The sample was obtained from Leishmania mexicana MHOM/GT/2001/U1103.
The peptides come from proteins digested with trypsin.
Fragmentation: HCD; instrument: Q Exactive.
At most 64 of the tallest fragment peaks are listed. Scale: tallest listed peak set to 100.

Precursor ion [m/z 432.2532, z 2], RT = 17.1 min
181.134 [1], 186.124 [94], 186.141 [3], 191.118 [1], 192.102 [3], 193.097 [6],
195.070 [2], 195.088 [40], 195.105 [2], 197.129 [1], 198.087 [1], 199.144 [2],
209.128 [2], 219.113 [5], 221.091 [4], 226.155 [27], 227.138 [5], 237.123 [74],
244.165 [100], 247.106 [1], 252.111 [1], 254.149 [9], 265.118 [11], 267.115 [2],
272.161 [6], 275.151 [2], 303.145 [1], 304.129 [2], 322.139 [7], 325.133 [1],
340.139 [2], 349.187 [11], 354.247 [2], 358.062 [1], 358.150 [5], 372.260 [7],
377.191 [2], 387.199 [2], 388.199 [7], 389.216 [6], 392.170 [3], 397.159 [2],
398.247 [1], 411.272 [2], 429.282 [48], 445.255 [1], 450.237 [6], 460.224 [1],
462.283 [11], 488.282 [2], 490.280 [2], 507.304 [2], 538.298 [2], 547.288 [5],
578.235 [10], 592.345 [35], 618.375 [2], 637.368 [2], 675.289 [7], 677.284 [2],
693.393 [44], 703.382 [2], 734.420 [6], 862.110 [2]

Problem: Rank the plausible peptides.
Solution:
* GITYGKPK | secure

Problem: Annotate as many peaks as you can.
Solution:
y2	244.165
y3	372.260
y4	429.282
y5	592.345
y6	693.393
b3	272.161
y2-H2O	226.155
y2-NH3	227.138
y3-H2O	354.247
y4-H2O	411.272
b3-H2O	254.149
int. TYG-H2O	304.129
int. TYG	322.139
int. YGK	349.187
int. TYGK	450.237